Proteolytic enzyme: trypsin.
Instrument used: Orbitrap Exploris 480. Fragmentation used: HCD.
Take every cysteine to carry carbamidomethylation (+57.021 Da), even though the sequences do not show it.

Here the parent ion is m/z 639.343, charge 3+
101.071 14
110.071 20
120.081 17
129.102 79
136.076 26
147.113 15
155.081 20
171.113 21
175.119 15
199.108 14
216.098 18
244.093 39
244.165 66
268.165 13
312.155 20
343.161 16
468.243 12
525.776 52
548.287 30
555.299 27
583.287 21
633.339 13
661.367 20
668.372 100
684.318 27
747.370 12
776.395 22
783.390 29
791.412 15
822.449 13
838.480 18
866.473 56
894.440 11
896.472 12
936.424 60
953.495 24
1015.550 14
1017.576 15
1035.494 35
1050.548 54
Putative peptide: ERPATLPTPGIVTDGTKY (good, 90%)
Mods: none; Theoretical neutral mass: 1915.0051 Da; Matched intensity: 39%; Residues the ladder does not order: E1-L6, P7-T8, T13-D14, G15-Y18
Annotation:
mz,ion
136.076,imm. Y
268.165,internal PGI
468.243,y4
525.776,y10^2
633.339,precursor-H2O^3
668.372,b6
684.318,y6
783.390,y7
838.480,a8
866.473,b8
896.472,y8
953.495,y9
1050.548,y10
Likely interfering peptide: NEVCDLPFER [z=2] - y1 175.119, b2 244.093, b3 343.161, y5 661.367, y6 776.395, y7 936.424, y8 1035.494